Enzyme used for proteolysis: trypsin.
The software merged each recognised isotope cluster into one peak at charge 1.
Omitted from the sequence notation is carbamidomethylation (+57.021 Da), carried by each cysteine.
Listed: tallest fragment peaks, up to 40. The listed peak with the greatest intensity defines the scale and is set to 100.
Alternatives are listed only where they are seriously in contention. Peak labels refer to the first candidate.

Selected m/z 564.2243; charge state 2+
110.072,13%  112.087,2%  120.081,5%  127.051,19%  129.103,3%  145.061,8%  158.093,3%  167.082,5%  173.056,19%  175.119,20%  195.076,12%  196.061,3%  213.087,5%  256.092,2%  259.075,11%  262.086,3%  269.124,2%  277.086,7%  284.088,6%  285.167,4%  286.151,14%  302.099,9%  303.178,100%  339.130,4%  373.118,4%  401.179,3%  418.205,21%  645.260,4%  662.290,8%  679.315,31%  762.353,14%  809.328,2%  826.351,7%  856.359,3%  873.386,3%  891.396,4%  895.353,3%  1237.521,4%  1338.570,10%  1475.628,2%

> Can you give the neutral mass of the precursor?
1126.434 Da, found by subtracting 1.00728 from the m/z and multiplying the difference by 2.

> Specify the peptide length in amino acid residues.
9 amino acid residues.

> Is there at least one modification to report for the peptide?
Yes - oxidation on M4.

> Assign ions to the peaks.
[(175.119, "y(1)"), (303.178, "y(2)"), (418.205, "y(3)"), (679.315, "y(5)"), (826.351, "y(6)"), (173.056, "b(2)"), (302.099, "b(3)"), (158.093, "y(1)-NH3"), (285.167, "y(2)-H2O"), (286.151, "y(2)-NH3"), (401.179, "y(3)-NH3"), (662.290, "y(5)-NH3"), (762.353, "y(6)-CH4SO"), (809.328, "y(6)-NH3"), (891.396, "y(7)-CH4SO"), (284.088, "b(3)-H2O"), (145.061, "a(2)"), (259.075, "internal-EM(ox)-H2O"), (262.086, "internal-M(ox)N"), (277.086, "internal-EM(ox)"), (112.087, "immonium R-NH3"), (120.081, "immonium F")]

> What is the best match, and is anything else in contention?
GDEM(ox)NFDQR
How sure: near certain

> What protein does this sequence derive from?
Ferritin (SFRICE_006534, A0A2H1VEG9, Spodoptera frugiperda), residues 130 to 138; the same sequence is also encoded elsewhere (other genes: 1).

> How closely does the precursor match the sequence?
Calculated m/z 564.2247 implies an error of -0.8 ppm.

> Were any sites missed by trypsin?
No.

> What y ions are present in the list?
y1, y2, y3, y5 and y6.